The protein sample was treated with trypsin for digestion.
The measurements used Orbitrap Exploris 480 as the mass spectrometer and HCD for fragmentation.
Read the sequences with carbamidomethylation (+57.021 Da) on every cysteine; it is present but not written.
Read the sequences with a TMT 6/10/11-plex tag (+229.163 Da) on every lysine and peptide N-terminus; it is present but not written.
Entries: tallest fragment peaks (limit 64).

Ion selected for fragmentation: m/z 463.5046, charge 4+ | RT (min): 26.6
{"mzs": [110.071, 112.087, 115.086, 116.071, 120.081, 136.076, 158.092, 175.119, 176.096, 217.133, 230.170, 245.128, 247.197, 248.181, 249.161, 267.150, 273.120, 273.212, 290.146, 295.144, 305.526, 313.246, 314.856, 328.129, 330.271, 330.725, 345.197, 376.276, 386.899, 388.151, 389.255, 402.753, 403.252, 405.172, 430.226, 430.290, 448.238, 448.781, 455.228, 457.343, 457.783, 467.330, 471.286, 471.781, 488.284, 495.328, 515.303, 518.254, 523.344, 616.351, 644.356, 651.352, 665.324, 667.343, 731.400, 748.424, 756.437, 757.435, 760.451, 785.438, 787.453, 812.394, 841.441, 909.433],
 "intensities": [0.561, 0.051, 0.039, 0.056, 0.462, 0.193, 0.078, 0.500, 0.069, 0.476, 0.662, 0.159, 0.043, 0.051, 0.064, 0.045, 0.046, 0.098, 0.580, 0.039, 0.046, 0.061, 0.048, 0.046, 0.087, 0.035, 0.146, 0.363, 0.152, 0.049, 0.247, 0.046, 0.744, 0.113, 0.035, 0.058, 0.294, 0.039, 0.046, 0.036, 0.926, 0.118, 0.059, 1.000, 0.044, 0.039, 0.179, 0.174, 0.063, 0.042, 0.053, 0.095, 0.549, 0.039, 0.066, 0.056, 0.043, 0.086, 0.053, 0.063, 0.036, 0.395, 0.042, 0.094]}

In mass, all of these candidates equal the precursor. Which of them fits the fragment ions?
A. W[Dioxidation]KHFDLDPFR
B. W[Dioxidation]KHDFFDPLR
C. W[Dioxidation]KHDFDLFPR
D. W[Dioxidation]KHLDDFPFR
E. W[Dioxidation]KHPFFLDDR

Final answer: E, W[Dioxidation]KHPFFLDDR. Ion types: b and y; matched: 7 for A, 7 for B, 7 for C, 7 for D and 11 for E.

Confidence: 0.90
Matched peaks: immonium H 110.071; immonium R-NH3 112.087; immonium F 120.081; y1-NH3 158.092; y1 175.119; internal-PF-CO 217.133; whole tag 230.170; internal-PF 245.128; internal-FF-CO 267.150; y2-NH3 273.120; y2 290.146; internal-FF 295.144; b3 3+ 314.856; b2 2+ 403.252; y3 405.172; b1 448.238; y7 2+ 455.228; b3 2+ 471.781; y4 518.254; y5 665.324; y6 812.394